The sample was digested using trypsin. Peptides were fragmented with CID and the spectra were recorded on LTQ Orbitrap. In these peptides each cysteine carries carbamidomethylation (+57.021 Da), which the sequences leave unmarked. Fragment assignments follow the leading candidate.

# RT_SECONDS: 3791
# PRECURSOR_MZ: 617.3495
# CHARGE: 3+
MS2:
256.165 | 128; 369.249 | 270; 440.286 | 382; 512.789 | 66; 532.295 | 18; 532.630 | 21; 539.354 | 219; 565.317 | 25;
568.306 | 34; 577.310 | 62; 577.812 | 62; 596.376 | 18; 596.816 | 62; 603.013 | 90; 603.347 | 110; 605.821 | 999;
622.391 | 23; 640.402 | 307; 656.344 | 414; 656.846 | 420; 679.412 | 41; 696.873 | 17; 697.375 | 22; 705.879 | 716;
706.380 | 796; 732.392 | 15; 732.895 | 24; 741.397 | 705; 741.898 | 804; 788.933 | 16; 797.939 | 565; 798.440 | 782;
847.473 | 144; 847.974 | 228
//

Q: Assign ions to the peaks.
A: 512.789 [y8++]; 577.310 [y9++]; 605.821 [y10++]; 656.344 [y11++]; 705.879 [y12++]; 741.397 [y13++]; 797.939 [y14++]; 532.295 [y14+++]; 847.473 [y15++]; 565.317 [y15+++]; 256.165 [b2]; 369.249 [b3]; 440.286 [b4]; 539.354 [b5]; 640.402 [b6]; 596.816 [y10-H2O++]; 696.873 [y12-H2O++]; 732.392 [y13-H2O++]; 788.933 [y14-H2O++]; 622.391 [b6-H2O]; 679.412 [b7-H2O]; 532.630 [y14+++ isotope]; 577.812 [y9++ isotope]; 656.846 [y11++ isotope]; 697.375 [y12-H2O++ isotope]; 706.380 [y12++ isotope]; 732.895 [y13-H2O++ isotope]; 741.898 [y13++ isotope]; 798.440 [y14++ isotope]; 847.974 [y15++ isotope]

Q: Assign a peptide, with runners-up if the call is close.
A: [+43.0058]-LVLAVTGEPFLVHFHK (0.85)